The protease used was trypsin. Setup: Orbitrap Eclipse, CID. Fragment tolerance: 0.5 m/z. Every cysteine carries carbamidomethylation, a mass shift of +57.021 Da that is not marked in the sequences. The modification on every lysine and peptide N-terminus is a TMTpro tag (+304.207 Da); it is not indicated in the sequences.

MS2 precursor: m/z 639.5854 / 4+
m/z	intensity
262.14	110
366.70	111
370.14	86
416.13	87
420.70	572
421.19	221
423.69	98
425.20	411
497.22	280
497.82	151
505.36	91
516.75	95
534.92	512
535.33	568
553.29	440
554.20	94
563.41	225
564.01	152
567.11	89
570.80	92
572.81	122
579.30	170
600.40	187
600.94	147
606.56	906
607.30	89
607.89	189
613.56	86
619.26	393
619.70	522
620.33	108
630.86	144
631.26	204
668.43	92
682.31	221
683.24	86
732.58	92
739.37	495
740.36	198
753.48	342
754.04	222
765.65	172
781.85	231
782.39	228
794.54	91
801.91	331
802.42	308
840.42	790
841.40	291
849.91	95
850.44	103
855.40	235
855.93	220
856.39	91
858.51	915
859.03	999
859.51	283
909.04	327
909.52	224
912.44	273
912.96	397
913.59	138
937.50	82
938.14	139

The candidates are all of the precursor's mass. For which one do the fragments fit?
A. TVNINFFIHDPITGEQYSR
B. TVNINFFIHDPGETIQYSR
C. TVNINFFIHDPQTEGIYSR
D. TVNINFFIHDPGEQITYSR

A
The b and y ion matches total 20 for A, 12 for B, 11 for C and 11 for D.

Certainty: 0.99
Peak assignments:
262.14  y2
425.20  y3
553.29  y4
682.31  y5
739.37  y6
840.42  y7
420.70  y7²⁺
781.85  y13²⁺
855.40  y14²⁺
912.44  y15²⁺
505.36  b2
619.26  b3
753.48  b10²⁺
801.91  b11²⁺
858.51  b12²⁺
909.04  b13²⁺
937.50  b14²⁺
554.20  y4+i
683.24  y5+i
740.36  y6+i
841.40  y7+i